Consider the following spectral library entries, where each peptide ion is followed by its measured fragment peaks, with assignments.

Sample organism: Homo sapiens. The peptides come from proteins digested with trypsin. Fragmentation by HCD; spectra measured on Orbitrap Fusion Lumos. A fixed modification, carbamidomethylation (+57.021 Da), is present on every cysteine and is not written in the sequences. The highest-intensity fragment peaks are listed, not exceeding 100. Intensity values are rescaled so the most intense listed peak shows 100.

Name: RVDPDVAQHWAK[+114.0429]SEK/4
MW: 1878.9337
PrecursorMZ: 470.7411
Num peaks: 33
172.2883 6
177.3952 5
178.2126 46
183.0765 6
191.1179 10
193.0979 9
209.4241 5
213.0892 8 internal-DP
293.8946 7
337.1607 7 internal-AQH
359.8530 7
363.1890 13 y3
369.0199 6
371.2058 87 b3
443.2424 8
453.1989 7
468.2588 20 b4
500.2599 33 y7^2+
555.2803 11 y8-H2O^2+
555.7790 15 y8-NH3^2+
556.2734 8
583.2865 100 b5
599.8051 33 y9^2+
623.3050 11
649.3347 10 y10^2+
649.8341 16
660.4072 7
676.3701 18 y5
722.3660 9
728.3564 7
862.4496 32 y6
999.5040 18 y7
1176.9519 8
P(correct): 98%

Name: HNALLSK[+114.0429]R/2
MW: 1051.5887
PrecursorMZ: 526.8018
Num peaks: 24
110.0708 77 Imm-H
127.2071 11
129.1021 14
136.0749 20
156.9534 9
178.2199 100
186.1613 11
193.6347 12
201.0167 11
207.0891 17
207.1106 18
252.1088 31 b2
320.5224 13
504.2897 18 y3
517.7987 19 prec-H2O^2+
518.7947 16
617.3711 22 y4
625.9978 15
730.4506 22 y5
735.3758 13
758.0760 13
801.4948 52 y6
815.9011 15
915.5374 67 y7
P(correct): 99%

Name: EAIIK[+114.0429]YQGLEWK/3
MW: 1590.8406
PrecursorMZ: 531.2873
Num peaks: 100
136.0753 59 Imm-Y
141.1020 7
143.0811 22
143.1175 5
147.1124 15 y1
155.0812 10
157.1329 7
159.0914 22 Imm-W
171.1120 6
173.0914 15 a2
175.1184 8
178.2034 14
178.2232 45
181.0971 6
183.0765 8 b2-H2O
183.1491 6
199.1801 17
201.0864 11 b2
201.1228 7
221.6416 9
228.1334 7
229.1187 10
232.1397 6
233.1654 9
239.1138 13
261.1605 6
268.1656 12
271.1410 20
275.2093 9
291.1662 6
292.1304 6
296.1603 9 b3-H2O
314.1760 6 b3
333.1928 39 y2
346.1830 18
356.2288 12
371.7003 7 y6-H2O^2+
378.2135 7
381.2491 11
384.2235 6
406.2072 13
409.2448 18 b4-H2O
421.7254 7
425.2502 8
427.2648 12
434.7714 8
442.2782 100
444.2219 10 y3-H2O
445.2174 6
457.2415 7
462.2325 13 y3
469.3120 8 internal-IIK[+114.0429]
497.6153 6
500.2580 5 b8-H2O^2+
509.2483 16
534.2690 10 internal-K[+114.0429]YQ
555.3624 22
575.3178 12 y4
581.3103 6
583.3068 21 y8^2+
622.3686 6
622.7050 9
624.2761 15
626.3993 42
632.3403 66 y5
639.8491 14 y9^2+
640.3475 17 y9^2+ isotope
651.3842 13 b5-H2O
660.7106 7
661.3776 7
674.3237 10
678.3957 7
679.4026 9
696.8932 8
699.3480 7
700.4559 7
704.3781 6
743.3752 30 y6-NH3
745.3671 6
760.4067 22 y6
761.4004 6
801.4960 18
813.4219 7
816.3887 7
863.4055 9
868.5373 23
870.4471 14
888.4334 13
912.4931 9
923.4635 48 y7
941.4836 15
943.5354 19
981.6218 12
998.5029 14
1069.5643 6
1083.5829 10
1109.6541 6
1111.5977 13
1128.6182 12
1165.6046 10 y8
P(correct): 99%